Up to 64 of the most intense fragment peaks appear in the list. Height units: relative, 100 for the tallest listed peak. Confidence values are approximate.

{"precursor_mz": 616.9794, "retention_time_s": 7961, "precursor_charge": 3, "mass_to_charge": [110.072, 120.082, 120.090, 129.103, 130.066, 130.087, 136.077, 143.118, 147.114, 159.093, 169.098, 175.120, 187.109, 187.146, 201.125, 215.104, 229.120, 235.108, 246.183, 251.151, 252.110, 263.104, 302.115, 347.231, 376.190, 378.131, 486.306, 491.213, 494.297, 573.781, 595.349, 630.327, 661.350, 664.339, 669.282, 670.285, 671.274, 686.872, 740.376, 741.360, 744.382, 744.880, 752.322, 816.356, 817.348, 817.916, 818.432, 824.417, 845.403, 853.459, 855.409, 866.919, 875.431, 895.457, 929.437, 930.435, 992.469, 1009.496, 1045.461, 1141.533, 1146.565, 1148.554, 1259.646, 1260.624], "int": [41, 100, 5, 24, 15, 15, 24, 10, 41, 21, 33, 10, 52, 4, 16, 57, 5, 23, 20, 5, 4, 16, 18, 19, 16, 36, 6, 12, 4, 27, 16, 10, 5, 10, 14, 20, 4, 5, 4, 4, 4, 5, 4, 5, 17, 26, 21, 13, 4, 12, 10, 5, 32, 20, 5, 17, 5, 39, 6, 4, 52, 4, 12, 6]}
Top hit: VDFDIIHNANDTFTVK
How sure: 99%
Other contenders: none in contention
PTMs: none | Elemental formula: C83H125N21O27 | Matched intensity: 71% | Bonds covered: 14 of 15 | From protein: Filamin-B (FLNB, O75369) | Organism: Homo sapiens | Order not shown by the fragments: N10-D11
Identified fragments: imm(H) at 110.072 | imm(F) at 120.082 | y1-H2O at 129.103 | y1-NH3 at 130.087 | y1 at 147.114 | a2 at 187.109 | int(TV) at 201.125 | b2 at 215.104 | int(DI) at 229.120 | int(DF-CO) at 235.108 | y2 at 246.183 | int(IH) at 251.151 | int(HN) at 252.110 | int(DF) at 263.104 | y3 at 347.231 | int(FDI) at 376.190 | int(DFD) at 378.131 | int(DFDI) at 491.213 | y4 at 494.297 | y10²⁺ at 573.781 | y5 at 595.349 | y11²⁺ at 630.327 | y12²⁺ at 686.872 | y13²⁺ at 744.382 | y13²⁺ iso1 at 744.880 | y14²⁺ at 817.916 | y7 at 824.417 | y15-NH3²⁺ at 866.919 | y15²⁺ at 875.431 | y8 at 895.457 | y9-NH3 at 992.469 | y9 at 1009.496 | y10 at 1146.565 | y11 at 1259.646

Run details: The analysed material came from Homo sapiens. The peptide ions were fragmented by HCD.